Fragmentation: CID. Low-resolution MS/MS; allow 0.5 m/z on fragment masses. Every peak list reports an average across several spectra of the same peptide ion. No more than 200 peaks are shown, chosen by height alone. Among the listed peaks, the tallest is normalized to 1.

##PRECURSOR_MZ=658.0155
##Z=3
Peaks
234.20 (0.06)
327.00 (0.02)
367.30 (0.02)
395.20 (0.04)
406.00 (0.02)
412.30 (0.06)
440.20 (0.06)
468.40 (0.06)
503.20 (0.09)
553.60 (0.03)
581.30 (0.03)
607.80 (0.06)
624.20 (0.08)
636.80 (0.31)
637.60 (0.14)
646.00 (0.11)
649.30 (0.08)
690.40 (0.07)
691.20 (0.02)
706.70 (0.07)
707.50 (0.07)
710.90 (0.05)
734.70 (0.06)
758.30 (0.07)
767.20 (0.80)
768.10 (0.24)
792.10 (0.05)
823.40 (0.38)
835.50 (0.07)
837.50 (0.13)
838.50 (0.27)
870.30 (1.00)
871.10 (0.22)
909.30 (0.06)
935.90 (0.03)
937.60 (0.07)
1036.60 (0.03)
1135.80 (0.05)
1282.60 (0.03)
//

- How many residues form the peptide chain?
  It has 20 residues.

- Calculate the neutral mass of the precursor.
  The neutral mass is 1971.025 Da, from (m/z − 1.00728) × 3.

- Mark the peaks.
  234.20 (y2 +SK); 690.40 (y6); 837.50 (y7 +F); 646.00 (y12 2+); 767.20 (y15 2+ +GGK); 823.40 (y16 2+ +L); 440.20 (b5); 935.90 (b11); 1036.60 (b12 +T); 1135.80 (b13 +V); 870.30 (b18 2+); 636.80 (y12-H2O 2+); 412.30 (a5)

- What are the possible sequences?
  VGGLLGGKPGVTVFHM[Oxidation]GDSK
Chance of being right: 0.99
Other possibilities: none

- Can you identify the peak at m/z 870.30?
  The peak at m/z 870.30 is the ion b18 2+, which here means the first 18 residues (VGGLLGGKPGVTVFHMGD), charge 2+.

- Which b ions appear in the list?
  b5, b11, b12, b13 and b18.

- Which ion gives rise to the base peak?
  m/z 870.30 represents b18 2+, namely the first 18 residues (VGGLLGGKPGVTVFHMGD), charge 2+.

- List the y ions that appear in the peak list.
  y2, y6, y7, y12, y15 and y16.